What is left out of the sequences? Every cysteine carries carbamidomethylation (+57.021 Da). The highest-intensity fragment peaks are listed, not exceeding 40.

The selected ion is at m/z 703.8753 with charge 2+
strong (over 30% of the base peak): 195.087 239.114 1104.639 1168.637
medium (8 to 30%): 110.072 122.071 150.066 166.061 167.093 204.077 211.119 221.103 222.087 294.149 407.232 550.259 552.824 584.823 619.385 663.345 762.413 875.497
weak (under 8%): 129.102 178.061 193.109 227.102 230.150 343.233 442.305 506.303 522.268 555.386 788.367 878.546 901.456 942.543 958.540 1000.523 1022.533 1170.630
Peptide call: THPESHVLVLM[Oxidation]K
Confidence in the match: very high
Runners-up: none in contention
Mods: oxidation on M11
Formula: C62H103N17O18S
Species: Homo sapiens
Residues the ladder does not order: T1-H2, P3-E4, S5-V7, M11-K12
What each peak is:
294.149 y2
407.232 y3
506.303 y4
619.385 y5
942.543 y8
1168.637 y10
584.823 y10^2+
239.114 b2
788.367 b7
901.456 b8
1000.523 b9
129.102 y1-H2O
230.150 y2-CH4SO
343.233 y3-CH4SO
442.305 y4-CH4SO
555.386 y5-CH4SO
878.546 y8-CH4SO
1104.639 y10-CH4SO
552.824 y10-CH4SO^2+
221.103 b2-H2O
211.119 a2
227.102 PE internal
550.259 PESHV internal
663.345 PESHVL internal
110.072 imm H

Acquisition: The analysed material came from Homo sapiens. Digested with trypsin. Fragmented using HCD.